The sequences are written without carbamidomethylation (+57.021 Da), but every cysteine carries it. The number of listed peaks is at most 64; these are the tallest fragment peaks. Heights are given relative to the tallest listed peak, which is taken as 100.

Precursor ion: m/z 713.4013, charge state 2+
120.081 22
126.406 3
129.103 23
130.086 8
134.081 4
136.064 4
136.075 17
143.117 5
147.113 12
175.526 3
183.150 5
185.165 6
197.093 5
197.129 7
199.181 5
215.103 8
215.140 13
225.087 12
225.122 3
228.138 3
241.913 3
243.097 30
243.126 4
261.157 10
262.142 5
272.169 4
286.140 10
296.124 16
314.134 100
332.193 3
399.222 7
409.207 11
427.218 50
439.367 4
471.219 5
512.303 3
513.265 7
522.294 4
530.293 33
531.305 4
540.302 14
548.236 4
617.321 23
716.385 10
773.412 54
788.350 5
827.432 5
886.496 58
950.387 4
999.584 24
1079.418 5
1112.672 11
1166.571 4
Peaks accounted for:
y1-H2O 129.103
y1-NH3 130.086
y1 147.113
a2 215.103
b2-H2O 225.087
b2 243.097
y2 261.157
a3 286.140
b3-H2O 296.124
b3 314.134
y3 332.193
a4 399.222
b4-H2O 409.207
b4 427.218
a5 512.303
y5-NH3 513.265
b5-H2O 522.294
y5 530.293
b5 540.302
y6 617.321
y7 716.385
y8 773.412
y9 886.496
y10 999.584
y11 1112.672
Likeliest peptide: [Acetyl]-EAALILGVSPTANK - probable
Mods: acetylation on the N-terminus | Calculated mass: 1424.7875 Da | Cleavages seen: 11 of 13 | Source protein: Mitochondrial import inner membrane translocase subunit TIM14 (DNAJC19, Q96DA6) | Protein's organism: Homo sapiens | Observed mass: 1424.788 Da

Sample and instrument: Sample from Homo sapiens. Sample conditions: strain: A431; treatment: BH3-mimetic cocktail (ABT-737 plus S63845); dose: 2.5 µM ABT-737, 0.5 µM S63845. Digest: trypsin. These are HCD spectra acquired on Orbitrap Eclipse.